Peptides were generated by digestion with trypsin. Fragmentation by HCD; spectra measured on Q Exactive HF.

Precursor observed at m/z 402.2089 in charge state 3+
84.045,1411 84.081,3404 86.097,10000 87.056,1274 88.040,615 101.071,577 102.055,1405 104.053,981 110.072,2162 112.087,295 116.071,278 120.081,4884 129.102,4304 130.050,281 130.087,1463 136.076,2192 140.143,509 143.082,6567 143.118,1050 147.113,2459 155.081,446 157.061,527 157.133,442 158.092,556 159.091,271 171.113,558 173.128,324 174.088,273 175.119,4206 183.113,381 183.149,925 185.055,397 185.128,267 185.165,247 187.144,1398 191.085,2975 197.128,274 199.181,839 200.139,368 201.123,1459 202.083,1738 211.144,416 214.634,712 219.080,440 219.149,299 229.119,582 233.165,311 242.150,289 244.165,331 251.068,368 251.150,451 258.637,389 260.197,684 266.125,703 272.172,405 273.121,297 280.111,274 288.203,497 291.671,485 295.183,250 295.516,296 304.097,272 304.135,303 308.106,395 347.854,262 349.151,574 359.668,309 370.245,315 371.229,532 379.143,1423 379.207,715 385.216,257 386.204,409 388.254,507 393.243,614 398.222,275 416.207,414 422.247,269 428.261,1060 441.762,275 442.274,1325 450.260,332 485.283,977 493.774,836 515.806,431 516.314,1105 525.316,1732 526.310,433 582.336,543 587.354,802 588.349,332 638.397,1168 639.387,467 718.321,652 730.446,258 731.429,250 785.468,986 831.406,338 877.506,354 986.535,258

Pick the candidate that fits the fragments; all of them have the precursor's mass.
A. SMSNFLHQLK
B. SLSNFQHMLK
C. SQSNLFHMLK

Answer A: SMSNFLHQLK.

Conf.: 0.99
Ions assigned:
84.045: imm. Q-17
84.081: imm. K-17
86.097: imm. L/I
87.056: imm. N
101.071: imm. Q
104.053: imm. M
110.072: imm. H
120.081: imm. F
129.102: y1-18
130.087: y1-17
147.113: y1
191.085: a2
219.080: b2
260.197: y2
349.151: internal SNF
370.245: y3-18
371.229: y3-17
379.207: internal LHQ
388.254: y3
393.243: y6^2+
398.222: internal FLH
450.260: y7^2+
493.774: y8^2+
525.316: y4
638.397: y5
785.468: y6
986.535: y8